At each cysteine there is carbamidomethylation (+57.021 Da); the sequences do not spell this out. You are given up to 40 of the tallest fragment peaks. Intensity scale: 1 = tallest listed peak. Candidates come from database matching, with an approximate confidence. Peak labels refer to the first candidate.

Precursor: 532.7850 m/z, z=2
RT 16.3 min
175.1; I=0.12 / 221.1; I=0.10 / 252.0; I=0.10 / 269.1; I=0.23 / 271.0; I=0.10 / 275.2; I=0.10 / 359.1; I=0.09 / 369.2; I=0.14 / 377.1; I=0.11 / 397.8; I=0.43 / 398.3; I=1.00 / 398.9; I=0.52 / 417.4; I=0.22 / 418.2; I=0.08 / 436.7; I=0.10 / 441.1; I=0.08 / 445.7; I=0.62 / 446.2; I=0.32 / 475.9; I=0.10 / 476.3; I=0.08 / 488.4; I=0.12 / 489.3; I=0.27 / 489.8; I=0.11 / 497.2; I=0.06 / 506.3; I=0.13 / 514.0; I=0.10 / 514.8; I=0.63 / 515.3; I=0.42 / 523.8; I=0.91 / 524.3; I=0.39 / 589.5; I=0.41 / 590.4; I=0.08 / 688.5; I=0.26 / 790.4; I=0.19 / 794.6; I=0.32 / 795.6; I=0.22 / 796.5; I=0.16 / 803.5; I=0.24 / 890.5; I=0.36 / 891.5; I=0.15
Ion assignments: 275.2 [y2+]; 488.4 [y4+]; 589.5 [y5+]; 688.5 [y6+]; 803.5 [y7+]; 890.5 [y8+]; 445.7 [y8++]; 489.3 [y9++]; 175.1 [b2+]; 377.1 [b4+]; 476.3 [b5+]; 790.4 [b8+]; 359.1 [b4-H2O+]; 523.8 [parent-H2O++]; 590.4 [y5+ iso1]; 891.5 [y8+ iso1]
Match: SSSDVTNVKK, confident, 99%
Mods: none; Calculated monoisotopic mass: 1063.5510 Da; Intensity explained: 40%; Cleavages seen: 7 of 9; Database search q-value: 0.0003; Order not shown by the fragments: N7-V8

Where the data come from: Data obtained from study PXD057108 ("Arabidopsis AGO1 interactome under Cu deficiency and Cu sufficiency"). Organism(s): Arabidopsis thaliana. Sample details: strain: Col-0; material: seedlings; time: 12 days growth; extract: Strep-Tactin affinity purification of TST-AGO1 complexes. Proteolytic enzyme: trypsin. Mass spectrometer Orbitrap Fusion, fragmentation CID. Fragment masses are of low resolution, good to about 0.5 m/z.